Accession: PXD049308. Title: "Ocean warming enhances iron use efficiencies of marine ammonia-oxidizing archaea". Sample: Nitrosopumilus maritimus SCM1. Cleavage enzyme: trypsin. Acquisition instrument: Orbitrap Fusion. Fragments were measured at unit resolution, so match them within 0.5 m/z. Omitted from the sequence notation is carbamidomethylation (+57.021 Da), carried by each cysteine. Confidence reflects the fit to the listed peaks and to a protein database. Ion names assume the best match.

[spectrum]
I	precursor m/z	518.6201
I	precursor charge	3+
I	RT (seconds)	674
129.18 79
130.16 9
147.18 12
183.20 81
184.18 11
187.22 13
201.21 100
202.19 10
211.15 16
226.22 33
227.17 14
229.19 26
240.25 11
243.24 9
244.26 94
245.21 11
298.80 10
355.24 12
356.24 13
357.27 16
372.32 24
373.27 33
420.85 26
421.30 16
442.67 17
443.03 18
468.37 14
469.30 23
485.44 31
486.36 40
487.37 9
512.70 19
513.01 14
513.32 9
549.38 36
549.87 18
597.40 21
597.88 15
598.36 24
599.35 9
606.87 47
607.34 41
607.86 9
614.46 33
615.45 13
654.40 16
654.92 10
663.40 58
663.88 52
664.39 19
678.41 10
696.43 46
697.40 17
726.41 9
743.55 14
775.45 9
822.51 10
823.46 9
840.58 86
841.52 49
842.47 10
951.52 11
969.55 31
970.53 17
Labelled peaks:
- y1 +K, 147.18
- y2 +P, 244.26
- y3 +K, 372.32
- y4 +L, 485.44
- y5 +E, 614.46
- y6 +E, 743.55
- y7 +P, 840.58
- y7++, 420.85
- y8 +E, 969.55
- y9++ +K, 549.38
- y10++ +D, 606.87
- y11++ +L, 663.40
- b2 +EV, 229.19
- y1-H2O, 129.18
- y2-H2O, 226.22
- y4-NH3, 468.37
- y5-NH3, 597.40
- b2-H2O, 211.15
- a2, 201.21
- precursor-H2O+++, 512.70
- y5 13C, 615.45
- y7 13C, 841.52
- y8 13C, 970.53
Possible sequences:
  EVLDKEPEELKPK, confident, 99%
PTMs: none | Monoisotopic mass: 1552.8348 Da | Matched intensity: 54% | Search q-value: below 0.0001 | Protein's organism: Nitrosopumilus maritimus | Observed mass: 1552.838 Da | Residues whose order the peaks leave open: E1-V2